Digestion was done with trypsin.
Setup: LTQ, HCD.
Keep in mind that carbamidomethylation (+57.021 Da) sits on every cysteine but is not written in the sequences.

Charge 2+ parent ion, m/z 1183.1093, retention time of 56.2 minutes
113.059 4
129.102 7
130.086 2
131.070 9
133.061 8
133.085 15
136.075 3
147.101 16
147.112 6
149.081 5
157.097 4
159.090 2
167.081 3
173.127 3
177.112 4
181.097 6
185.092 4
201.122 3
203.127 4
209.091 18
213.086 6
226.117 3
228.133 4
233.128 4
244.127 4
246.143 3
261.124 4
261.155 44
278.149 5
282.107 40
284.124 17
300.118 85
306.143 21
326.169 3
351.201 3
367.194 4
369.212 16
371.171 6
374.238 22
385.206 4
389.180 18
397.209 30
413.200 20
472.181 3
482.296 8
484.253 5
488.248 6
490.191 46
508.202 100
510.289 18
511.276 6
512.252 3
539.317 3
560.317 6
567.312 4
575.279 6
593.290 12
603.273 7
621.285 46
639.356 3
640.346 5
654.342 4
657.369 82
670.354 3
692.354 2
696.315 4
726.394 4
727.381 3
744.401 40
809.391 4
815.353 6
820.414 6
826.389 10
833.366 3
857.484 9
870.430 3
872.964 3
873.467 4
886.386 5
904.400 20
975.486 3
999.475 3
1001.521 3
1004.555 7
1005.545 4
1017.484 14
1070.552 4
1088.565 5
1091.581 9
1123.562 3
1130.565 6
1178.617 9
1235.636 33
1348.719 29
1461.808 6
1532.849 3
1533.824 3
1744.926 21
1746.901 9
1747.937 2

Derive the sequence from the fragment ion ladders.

Given a precursor m/z of 1183.1093 and a charge of 2+, the neutral mass equals 2364.204 Da.

y-ion ladder, read starting at the C-terminus, from H2O plus a proton (19.018):
y1 147.112: +128.094 = K
y2 261.155: +114.043 = N
y3 374.238: +113.083 = L/I
y4 560.317: +186.079 = W
y5 657.369: +97.052 = P
y6 744.401: +87.032 = S
y7 857.484: +113.083 = L/I
y8 1004.555: +147.071 = F
y9 1091.581: +87.026 = S
y10 1178.617: +87.036 = S
y11 1235.636: +57.019 = G
y12 1348.719: +113.083 = L/I
y13 1461.808: +113.089 = L/I
y14 1532.849: +71.041 = A
y16 1744.926: +212.077 = perhaps D + P (order unknown)
From the last y ion to the whole peptide (MH+): 620.29 = unidentified residues

b series from the N-terminal end, starting value H+ (1.007):
b2 209.091: +208.084 = perhaps A + H (order unknown)
b3 306.143: +97.052 = P
b5 508.202: +202.059 = perhaps A + M, or D + S (order unknown)
b6 621.285: +113.083 = L/I
b8 833.366: +212.081 = perhaps D + P (order unknown)
b9 904.400: +71.034 = A
b10 1017.484: +113.084 = L/I
b11 1130.565: +113.081 = L/I

Sequence with mass gaps: [208.084]P[202.059]L[212.081]ALLGSSFLSPWLNK. L = Leu or Ile.

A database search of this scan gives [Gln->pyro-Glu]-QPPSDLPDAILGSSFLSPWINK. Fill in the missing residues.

[Gln->pyro-Glu]-QP accounts for the 208.084 gap (calc. 208.085).
SD accounts for the 202.059 gap (calc. 202.059).
PD accounts for the 212.081 gap (calc. 212.080).
Total: 2364.200 Da calculated, 2364.204 Da from the precursor.

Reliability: 99%
Peak labels: 129.10 (y(1)-H2O), 130.09 (y(1)-NH3), 147.11 (y(1)), 157.10 (PS-CO internal), 159.09 (immonium W), 167.08 (PS-H2O internal), 173.13 (LS-CO internal), 181.10 (a(2)), 185.09 (PS internal), 201.12 (LS internal), 209.09 (b(2)), 213.09 (PD internal), 228.13 (IN internal), 244.13 (y(2)-NH3), 261.16 (y(2)), 278.15 (a(3)), 282.11 (PSD-H2O internal), 284.12 (PDA internal), 300.12 (PSD internal), 306.14 (b(3)), 326.17 (DLP internal), 371.17 (SPW internal), 374.24 (y(3)), 397.21 (LPDA internal), 413.20 (PSDL internal), 484.25 (LSPW internal), 490.19 (b(5)-H2O), 508.20 (b(5)), 510.29 (PDAIL internal), 560.32 (y(4)), 567.31 (PDAILG internal), 593.29 (a(6)), 603.27 (b(6)-H2O), 621.29 (b(6)), 640.35 (y(5)-NH3), 657.37 (y(5)), 726.39 (y(6)-H2O), 727.38 (y(6)-NH3), 744.40 (y(6)), 815.35 (b(8)-H2O), 833.37 (b(8)), 857.48 (y(7)), 872.96 (y(16)++), 873.47 (y(16)++ 13C), 886.39 (b(9)-H2O), 904.40 (b(9)), 999.48 (b(10)-H2O), 1004.56 (y(8)), 1017.48 (b(10)), 1070.55 (y(20)-NH3++), 1091.58 (y(9)), 1130.57 (b(11)), 1178.62 (y(10)), 1235.64 (y(11)), 1348.72 (y(12)), 1461.81 (y(13)), 1532.85 (y(14)), 1744.93 (y(16))